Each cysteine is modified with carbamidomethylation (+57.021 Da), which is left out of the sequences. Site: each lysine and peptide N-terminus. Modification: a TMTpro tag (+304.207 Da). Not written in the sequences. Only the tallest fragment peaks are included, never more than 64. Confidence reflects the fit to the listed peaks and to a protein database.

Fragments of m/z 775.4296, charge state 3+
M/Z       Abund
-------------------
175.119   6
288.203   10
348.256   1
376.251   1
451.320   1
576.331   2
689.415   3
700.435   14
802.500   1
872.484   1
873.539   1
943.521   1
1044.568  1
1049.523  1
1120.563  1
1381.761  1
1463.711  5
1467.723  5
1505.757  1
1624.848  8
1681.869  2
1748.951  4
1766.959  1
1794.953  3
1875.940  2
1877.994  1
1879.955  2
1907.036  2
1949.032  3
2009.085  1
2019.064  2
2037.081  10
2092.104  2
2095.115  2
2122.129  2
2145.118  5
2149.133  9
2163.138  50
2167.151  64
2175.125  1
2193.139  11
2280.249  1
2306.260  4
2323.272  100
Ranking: unidentified
Measured neutral mass: 2323.267 Da

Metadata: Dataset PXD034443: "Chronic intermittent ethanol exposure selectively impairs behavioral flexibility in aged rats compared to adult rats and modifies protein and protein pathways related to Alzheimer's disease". The biological source of the sample is Rattus norvegicus. Conditions of this sample: material: hippocampus; time: aged (70 weeks old at start); tmt mix: ethanol gavage and water gavage rats; fraction: 8. The digest was prepared with trypsin. The experiment used Q Exactive HF as its mass spectrometer.